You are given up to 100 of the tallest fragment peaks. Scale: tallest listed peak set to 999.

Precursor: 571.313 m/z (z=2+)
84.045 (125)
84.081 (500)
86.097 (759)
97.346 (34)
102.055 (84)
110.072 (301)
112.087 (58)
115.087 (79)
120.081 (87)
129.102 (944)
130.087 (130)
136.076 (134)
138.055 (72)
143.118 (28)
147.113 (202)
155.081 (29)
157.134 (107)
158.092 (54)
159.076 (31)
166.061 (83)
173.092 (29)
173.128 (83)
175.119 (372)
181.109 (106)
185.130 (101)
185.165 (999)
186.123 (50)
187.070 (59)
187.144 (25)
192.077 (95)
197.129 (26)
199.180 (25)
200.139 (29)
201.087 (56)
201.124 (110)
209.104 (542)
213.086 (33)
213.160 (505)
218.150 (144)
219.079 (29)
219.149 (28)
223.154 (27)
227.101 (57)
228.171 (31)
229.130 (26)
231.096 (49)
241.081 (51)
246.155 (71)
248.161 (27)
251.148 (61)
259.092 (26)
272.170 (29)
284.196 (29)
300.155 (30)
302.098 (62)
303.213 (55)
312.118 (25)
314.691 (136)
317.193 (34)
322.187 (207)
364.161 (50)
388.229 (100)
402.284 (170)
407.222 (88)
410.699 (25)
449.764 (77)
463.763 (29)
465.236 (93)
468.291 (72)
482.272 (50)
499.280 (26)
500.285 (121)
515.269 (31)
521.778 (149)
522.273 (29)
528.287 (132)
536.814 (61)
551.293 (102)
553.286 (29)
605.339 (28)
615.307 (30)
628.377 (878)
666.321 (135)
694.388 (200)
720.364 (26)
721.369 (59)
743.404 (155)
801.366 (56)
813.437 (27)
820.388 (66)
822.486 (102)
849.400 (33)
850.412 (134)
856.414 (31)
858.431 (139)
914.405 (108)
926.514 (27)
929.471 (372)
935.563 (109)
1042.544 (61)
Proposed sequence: VLADDPEVRK
Est. probability: 99%
Modified residues: none | Backbone bonds with an ion: 8 of 9 | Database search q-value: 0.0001 | Precursor neutral mass: 1140.611 Da | Stretches of unproven order: P6-E7
Annotated peaks:
- y1, 147.11
- y2, 303.21
- y3, 402.28
- y5, 628.38
- y5 2+, 314.69
- y6, 743.40
- y7, 858.43
- y8, 929.47
- y8 2+, 465.24
- y9, 1042.54
- y9 2+, 521.78
- b2, 213.16
- b3, 284.20
- y1-H2O, 129.10
- y1-NH3, 130.09
- a2, 185.17
- internal LAD, 300.16
- internal ADD, 302.10
- internal PEVR, 482.27
- immonium E-H2O, 84.05
- immonium K-NH3, 84.08
- immonium L/I, 86.10
- immonium E, 102.06
- immonium R-NH3, 112.09

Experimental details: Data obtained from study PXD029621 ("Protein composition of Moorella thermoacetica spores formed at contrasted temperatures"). This sample is of Moorella thermoacetica ATCC 39073 origin. The study asks how sporulation temperature affects the structure and protein composition of Moorella thermoacetica spores. Spores were produced at the optimal (55 °C) or low-limit (45 °C) temperature, and total spore protein extracts were compared by label-free shotgun proteomics on three biological replicates per temperature. Sample details: strain: ATCC 39073; material: spores; treatment: sporulation at 55 °C; medium: meat liver agar; extract: total spore protein extract. The protease here was trypsin. Acquisition details: instrument Exactive Plus, fragmentation HCD.